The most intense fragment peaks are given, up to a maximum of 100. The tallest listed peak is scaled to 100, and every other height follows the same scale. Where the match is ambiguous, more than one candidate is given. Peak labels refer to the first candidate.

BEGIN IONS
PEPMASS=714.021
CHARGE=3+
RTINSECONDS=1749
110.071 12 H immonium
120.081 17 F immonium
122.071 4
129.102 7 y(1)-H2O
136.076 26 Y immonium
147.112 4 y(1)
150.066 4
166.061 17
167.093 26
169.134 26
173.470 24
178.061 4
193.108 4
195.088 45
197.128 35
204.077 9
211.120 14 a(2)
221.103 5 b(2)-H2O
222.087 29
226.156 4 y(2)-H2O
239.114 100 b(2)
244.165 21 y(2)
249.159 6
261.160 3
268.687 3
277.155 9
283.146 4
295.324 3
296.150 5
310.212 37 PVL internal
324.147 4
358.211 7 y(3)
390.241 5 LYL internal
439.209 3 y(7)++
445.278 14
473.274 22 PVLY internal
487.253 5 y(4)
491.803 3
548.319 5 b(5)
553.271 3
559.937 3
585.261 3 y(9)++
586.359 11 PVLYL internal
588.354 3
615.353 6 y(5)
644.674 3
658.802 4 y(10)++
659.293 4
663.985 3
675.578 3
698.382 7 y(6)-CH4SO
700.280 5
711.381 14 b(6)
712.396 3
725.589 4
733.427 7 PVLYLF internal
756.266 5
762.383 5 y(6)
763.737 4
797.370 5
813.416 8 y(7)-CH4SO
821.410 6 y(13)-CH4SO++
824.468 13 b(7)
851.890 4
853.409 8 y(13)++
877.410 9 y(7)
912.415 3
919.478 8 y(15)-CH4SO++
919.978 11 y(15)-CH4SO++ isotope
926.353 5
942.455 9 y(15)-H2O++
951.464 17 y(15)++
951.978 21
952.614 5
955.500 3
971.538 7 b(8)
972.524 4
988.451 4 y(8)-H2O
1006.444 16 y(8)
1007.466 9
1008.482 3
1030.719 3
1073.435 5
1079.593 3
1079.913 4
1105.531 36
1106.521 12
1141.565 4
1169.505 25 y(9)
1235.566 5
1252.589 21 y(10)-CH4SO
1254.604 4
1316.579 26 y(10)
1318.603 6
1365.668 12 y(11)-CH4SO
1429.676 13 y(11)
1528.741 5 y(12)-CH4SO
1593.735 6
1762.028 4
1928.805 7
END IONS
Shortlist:
1) THPVLYLFYEDM(ox)KENPK [0.99]
Molecular formula: C99H146N22O29S; Order not fixed by the main ion series: T1-H2, P3-V4

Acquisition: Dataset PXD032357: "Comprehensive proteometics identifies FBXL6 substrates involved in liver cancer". The biological material was derived from Mus musculus. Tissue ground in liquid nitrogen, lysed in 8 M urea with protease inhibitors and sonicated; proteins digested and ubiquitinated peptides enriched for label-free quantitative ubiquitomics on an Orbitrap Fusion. The sample: material: liver tissue; health: normal tissue. The proteins had been digested by trypsin. Which instrument and fragmentation? Orbitrap Fusion and HCD.